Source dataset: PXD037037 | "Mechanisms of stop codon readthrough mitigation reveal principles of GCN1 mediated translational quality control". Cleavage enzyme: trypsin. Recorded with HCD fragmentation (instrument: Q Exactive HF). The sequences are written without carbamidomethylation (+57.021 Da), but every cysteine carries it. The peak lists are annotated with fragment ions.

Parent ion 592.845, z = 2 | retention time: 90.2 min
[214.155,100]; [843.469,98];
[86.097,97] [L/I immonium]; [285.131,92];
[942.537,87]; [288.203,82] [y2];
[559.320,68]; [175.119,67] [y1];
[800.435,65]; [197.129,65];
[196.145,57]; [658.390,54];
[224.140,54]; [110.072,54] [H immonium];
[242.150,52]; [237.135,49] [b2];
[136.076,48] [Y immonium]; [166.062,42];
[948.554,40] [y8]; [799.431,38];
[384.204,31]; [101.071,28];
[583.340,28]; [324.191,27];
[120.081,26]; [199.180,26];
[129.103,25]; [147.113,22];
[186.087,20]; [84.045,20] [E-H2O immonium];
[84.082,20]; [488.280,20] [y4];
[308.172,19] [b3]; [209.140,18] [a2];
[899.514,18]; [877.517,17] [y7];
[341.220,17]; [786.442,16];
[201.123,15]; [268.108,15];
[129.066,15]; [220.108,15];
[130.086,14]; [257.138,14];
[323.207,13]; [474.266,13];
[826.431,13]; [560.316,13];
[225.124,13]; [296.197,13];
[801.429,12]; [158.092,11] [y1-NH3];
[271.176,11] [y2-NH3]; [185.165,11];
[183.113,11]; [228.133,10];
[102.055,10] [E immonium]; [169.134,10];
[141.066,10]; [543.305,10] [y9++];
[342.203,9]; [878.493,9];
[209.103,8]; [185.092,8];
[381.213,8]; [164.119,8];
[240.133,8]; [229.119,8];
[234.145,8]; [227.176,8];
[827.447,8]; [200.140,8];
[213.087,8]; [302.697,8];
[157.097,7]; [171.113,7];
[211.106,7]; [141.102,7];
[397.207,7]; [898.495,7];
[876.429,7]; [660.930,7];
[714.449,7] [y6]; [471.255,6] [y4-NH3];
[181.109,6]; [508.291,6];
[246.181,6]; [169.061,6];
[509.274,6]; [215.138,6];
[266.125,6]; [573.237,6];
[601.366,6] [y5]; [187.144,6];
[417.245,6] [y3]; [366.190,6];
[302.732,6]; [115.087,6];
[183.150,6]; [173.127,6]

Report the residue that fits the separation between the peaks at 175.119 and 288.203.
Gap: 113.084 | Match: leucine or isoleucine (L/I) | Residue mass: 113.084

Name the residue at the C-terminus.
Arginine, written R.

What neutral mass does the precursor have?
A neutral mass of 1183.675 Da follows from (m/z − 1.00728) × 2.

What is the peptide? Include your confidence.
VHAYIIAELR
Posterior probability: 99%

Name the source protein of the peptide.
Receptor-mediated endocytosis 1 isoform II (Q7KFZ3, Caenorhabditis elegans), residues 586 to 595; number of other genes with the same peptide: 1.

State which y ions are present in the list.
y1, y2, y3, y4, y5, y6, y7, y8 and y9.

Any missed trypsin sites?
Missed sites: 0.

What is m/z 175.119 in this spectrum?
Peak at m/z 175.119, assigned y1: the last residue (R), charge 1+.